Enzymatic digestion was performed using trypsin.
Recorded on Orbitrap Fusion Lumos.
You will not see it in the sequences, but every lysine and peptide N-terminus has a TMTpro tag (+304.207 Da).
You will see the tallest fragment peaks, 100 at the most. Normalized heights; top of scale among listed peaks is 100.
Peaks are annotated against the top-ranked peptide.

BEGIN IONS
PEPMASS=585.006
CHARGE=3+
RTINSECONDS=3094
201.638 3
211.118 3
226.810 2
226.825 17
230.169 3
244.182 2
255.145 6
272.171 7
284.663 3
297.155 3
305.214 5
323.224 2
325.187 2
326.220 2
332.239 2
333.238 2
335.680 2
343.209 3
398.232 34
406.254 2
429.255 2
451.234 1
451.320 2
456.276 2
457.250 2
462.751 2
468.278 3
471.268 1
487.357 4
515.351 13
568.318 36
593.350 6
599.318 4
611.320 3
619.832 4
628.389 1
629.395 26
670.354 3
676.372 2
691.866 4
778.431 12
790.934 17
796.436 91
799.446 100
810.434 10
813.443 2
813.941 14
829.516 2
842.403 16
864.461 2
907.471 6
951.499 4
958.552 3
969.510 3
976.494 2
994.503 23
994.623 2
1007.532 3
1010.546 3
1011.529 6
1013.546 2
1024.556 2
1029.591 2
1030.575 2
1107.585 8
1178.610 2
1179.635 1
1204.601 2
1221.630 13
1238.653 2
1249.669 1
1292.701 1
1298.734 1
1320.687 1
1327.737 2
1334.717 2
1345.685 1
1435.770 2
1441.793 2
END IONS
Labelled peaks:
272.17	y2
343.21	y3
471.27	y4
568.32	y5
284.66	y5(2+)
398.23	y7(2+)
462.75	y8(2+)
1011.53	y9
1238.65	y11
619.83	y11(2+)
676.37	y12(2+)
515.35	b2
629.40	b3
829.52	b5
958.55	b6
1029.59	b7
593.35	b8(2+)
255.15	y2-NH3
778.43	y7-NH3
907.47	y8-NH3
994.50	y9-NH3
1107.59	y10-NH3
1221.63	y11-NH3
611.32	y11-NH3(2+)
1334.72	y12-NH3
487.36	a2
297.16	internal PQA
305.21	cleaved tag
Sequence: PINISEARPQAPR (99%)
Modifications: only the fixed ones; Chemical formula: C70[13C]7H130N22[15N]2O22; Calculated mass: 1751.9967 Da; Share of listed intensity explained: 40%; Cleavages seen: 11 of 12; Taxon: Bdellovibrio bacteriovorus; Measured neutral mass: 1751.996 Da; Order not fixed by the main ion series: P12-R13